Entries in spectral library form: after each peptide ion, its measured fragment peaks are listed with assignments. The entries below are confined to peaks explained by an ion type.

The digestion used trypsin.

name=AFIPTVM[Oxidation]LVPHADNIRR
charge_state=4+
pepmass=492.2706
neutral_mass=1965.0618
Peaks
120.081 [100] (imm. F)
171.113 [32] (int(PT-CO))
173.128 [19] (int(TV-CO))
175.119 [42] (y1)
181.097 [20] (int(PT-H2O))
191.118 [78] (a2)
199.108 [22] (int(PT))
201.124 [8] (int(TV))
219.113 [61] (b2)
235.118 [10] (int(PH))
279.677 [8] (y4^2)
360.194 [10] (int(VM[Oxidation]L))
441.240 [9] (y7^2)
445.211 [10] (int(PTVM[Oxidation]))
481.252 [14] (y8-NH3^2)
489.765 [89] (y8^2)
539.297 [18] (y9^2)
595.842 [16] (y10^2)
637.360 [32] (y11-CH4SO^2)
669.360 [21] (y11^2)
686.893 [19] (y12-CH4SO^2)
718.894 [8] (y12^2)
719.394 [11] (y12^2 M+1)
737.414 [24] (y13-CH4SO^2)
769.413 [8] (y13^2)
769.919 [10] (y13^2 M+1)
961.497 [11] (y8-NH3)
978.512 [9] (y8)
Probability correct: 99%

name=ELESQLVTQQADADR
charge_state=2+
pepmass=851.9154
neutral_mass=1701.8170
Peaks
175.119 [47] (y1)
199.072 [11] (int(ES-H2O))
215.139 [42] (a2)
216.098 [22] (int(SQ))
217.082 [8] (int(ES))
225.123 [23] (b2-H2O)
243.134 [26] (b2)
290.146 [6] (y2)
329.182 [9] (int(SQL))
354.165 [18] (b3-H2O)
361.183 [36] (y3)
372.177 [7] (b3)
441.200 [12] (b4-H2O)
458.226 [11] (int(LESQ))
476.214 [9] (y4)
547.247 [14] (y5)
569.258 [9] (b5-H2O)
587.269 [7] (b5)
675.304 [20] (y6)
682.339 [12] (b6-H2O)
803.366 [18] (y7)
904.410 [100] (y8)
1003.478 [70] (y9)
1116.566 [43] (y10)
1244.623 [9] (y11)
1331.656 [20] (y12)
1460.690 [7] (y13)
Probability correct: 99%

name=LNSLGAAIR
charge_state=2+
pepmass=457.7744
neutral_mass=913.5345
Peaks
171.113 [19] (int(LG))
173.129 [31] (int(SL-CO))
175.120 [34] (y1)
183.113 [30] (int(SL-H2O))
200.139 [8] (a2)
201.124 [20] (int(SL))
211.108 [22] (b2-NH3)
228.135 [38] (b2)
240.135 [8] (int(SLG-H2O))
258.145 [8] (int(SLG))
271.178 [11] (y2-NH3)
297.156 [25] (b3-H2O)
298.138 [8] (b3-NH3)
315.167 [18] (b3)
359.240 [8] (y3)
430.277 [15] (y4)
487.300 [100] (y5)
600.385 [27] (y6)
687.416 [68] (y7)
784.441 [8] (y8-NH3)
801.458 [26] (y8)
Probability correct: 99%

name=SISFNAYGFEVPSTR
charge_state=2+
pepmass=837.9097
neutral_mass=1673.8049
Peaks
120.081 [49] (imm. F)
136.076 [69] (imm. Y)
158.091 [12] (y1-NH3)
173.129 [83] (a2)
175.119 [55] (y1)
197.129 [14] (int(VP))
201.123 [47] (b2)
207.113 [25] (int(SF-CO))
235.106 [15] (int(SF))
262.120 [14] (int(FN))
270.145 [32] (b3-H2O)
288.157 [16] (b3)
349.150 [23] (int(SFN))
420.189 [18] (int(SFNA))
443.226 [26] (y4-NH3)
460.252 [100] (y4)
559.320 [47] (y5)
688.362 [20] (y6)
835.428 [18] (y7)
892.452 [92] (y8)
1055.513 [75] (y9)
1126.553 [39] (y10)
1240.592 [33] (y11)
1474.695 [15] (y13)
Probability correct: 99%

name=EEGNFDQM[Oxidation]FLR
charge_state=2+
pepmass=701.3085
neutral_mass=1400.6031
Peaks
120.081 [100] (imm. F)
172.072 [28] (int(GN))
175.119 [64] (y1)
231.098 [34] (a2)
241.081 [66] (b2-H2O)
259.094 [8] (b2)
283.104 [11] (int(EGN-H2O))
288.203 [32] (y2)
298.105 [12] (b3-H2O)
301.116 [13] (int(EGN))
412.148 [9] (b4-H2O)
430.156 [11] (b4)
435.272 [44] (y3)
518.309 [22] (y4-CH4SO)
559.216 [19] (b5-H2O)
582.306 [18] (y4)
646.365 [49] (y5-CH4SO)
693.342 [12] (y5-NH3)
710.365 [42] (y5)
761.395 [52] (y6-CH4SO)
825.393 [41] (y6)
972.464 [21] (y7)
1079.530 [43] (y9-CH4SO)
Probability correct: 99%

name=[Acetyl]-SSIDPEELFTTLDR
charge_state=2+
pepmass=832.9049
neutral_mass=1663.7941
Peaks
120.081 [14] (imm. F)
173.128 [34] (int(SI-CO))
175.119 [50] (y1)
185.092 [6] (int(DP-CO))
199.071 [29] (b2-H2O)
199.107 [18] (int(PE-CO))
201.123 [22] (int(SI))
213.087 [6] (int(DP))
227.102 [29] (int(PE))
290.146 [9] (y2)
302.171 [12] (a3)
312.154 [17] (b3-H2O)
316.150 [23] (int(SID))
330.167 [6] (b3)
342.131 [6] (int(DPE))
356.145 [36] (int(PEE))
403.231 [7] (y3)
427.182 [6] (b4-H2O)
469.231 [12] (int(PEEL))
471.172 [6] (int(DPEE))
504.277 [12] (y4)
605.325 [27] (y5)
752.393 [39] (y6)
865.475 [33] (y7)
994.521 [27] (y8)
1123.561 [18] (y9)
1202.608 [7] (y10-H2O)
1220.614 [100] (y10)
1335.639 [25] (y11)
Probability correct: 99%